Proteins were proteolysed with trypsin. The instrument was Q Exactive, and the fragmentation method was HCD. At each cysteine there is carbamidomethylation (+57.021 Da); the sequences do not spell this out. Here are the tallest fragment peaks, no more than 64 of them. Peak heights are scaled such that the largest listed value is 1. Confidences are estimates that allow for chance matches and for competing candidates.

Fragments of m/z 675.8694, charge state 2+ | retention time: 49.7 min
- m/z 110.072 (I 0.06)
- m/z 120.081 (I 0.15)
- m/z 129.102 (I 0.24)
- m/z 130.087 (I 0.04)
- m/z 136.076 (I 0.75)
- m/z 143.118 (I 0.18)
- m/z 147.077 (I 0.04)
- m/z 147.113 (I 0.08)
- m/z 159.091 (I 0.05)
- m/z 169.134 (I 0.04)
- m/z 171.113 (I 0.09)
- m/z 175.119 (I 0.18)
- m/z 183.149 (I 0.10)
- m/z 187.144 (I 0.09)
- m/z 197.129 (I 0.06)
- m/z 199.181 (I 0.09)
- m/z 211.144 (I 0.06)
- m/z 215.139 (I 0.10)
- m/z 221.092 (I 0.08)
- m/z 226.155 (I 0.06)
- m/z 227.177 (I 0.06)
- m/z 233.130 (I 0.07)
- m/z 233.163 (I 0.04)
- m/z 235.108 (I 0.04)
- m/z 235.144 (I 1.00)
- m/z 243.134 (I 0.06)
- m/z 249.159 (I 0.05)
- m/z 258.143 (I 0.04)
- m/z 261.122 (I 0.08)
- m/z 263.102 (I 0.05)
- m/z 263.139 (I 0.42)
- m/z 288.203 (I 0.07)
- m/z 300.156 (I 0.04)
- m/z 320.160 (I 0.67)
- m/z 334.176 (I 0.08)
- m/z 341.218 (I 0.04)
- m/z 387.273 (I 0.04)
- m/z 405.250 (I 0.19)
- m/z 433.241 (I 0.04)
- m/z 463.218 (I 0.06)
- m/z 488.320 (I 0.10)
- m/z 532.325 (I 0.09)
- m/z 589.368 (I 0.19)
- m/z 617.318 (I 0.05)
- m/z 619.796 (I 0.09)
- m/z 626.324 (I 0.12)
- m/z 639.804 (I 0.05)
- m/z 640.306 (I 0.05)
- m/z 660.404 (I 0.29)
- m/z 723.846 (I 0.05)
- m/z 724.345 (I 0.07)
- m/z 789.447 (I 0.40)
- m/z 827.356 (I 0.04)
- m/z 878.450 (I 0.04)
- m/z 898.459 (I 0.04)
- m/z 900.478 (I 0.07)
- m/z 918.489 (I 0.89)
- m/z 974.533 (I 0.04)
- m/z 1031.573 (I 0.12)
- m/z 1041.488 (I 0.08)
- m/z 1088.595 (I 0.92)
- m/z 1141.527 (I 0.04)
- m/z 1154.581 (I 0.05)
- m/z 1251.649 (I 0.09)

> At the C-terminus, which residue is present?
Arginine, written R.

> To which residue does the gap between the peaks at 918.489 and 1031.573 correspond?
A gap of 113.084 fits leucine or isoleucine (L/I), residue mass 113.084.

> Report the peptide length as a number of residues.
12 residues in total.

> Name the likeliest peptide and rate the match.
VYGIEEATTVLR
Match probability: 0.99

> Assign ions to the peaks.
y1 at 175.119, y2 at 288.203, y3 at 387.273, y4 at 488.320, y5 at 589.368, y6 at 660.404, y7 at 789.447, y8 at 918.489, y9 at 1031.573, y10 at 1088.595, y11 at 1251.649, b2 at 263.139, b3 at 320.160, b4 at 433.241, y8-H2O at 900.478, a2 at 235.144, a4 at 405.250, internal-GI-CO at 143.118, internal-GI at 171.113, internal-IE-CO at 215.139, internal-YG at 221.092, internal-IE at 243.134, internal-GIE at 300.156, internal-YGI at 334.176, internal-YGIE at 463.218, immonium Y at 136.076

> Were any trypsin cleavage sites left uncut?
Zero missed sites.